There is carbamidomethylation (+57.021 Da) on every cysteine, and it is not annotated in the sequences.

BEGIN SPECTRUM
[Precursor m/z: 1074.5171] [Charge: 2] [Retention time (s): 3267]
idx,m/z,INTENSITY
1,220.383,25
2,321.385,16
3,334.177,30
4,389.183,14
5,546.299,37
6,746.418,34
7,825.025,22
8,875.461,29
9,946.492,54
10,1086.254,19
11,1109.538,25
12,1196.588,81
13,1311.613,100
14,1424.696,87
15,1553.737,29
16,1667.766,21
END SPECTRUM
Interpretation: VAYFNELDSYAESLGLNSR
Reliability: 99%
PTMs: none
Chemical formula: C95H142N24O33
Monoisotopic mass: 2147.0171 Da
Intensity explained: 81%
Cleavages seen: 10 of 18
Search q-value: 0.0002
Observed mass: 2147.020 Da
Fragment assignments:
334.177: b3
546.299: y5
746.418: y7
875.461: y8
946.492: y9
1196.588: y11
1311.613: y12
1424.696: y13
1553.737: y14
1667.766: y15

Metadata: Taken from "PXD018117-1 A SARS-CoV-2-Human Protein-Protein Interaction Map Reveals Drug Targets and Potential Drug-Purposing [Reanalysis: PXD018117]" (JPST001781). The peptides come from proteins digested with trypsin. Note that the instrument was Q Exactive Plus.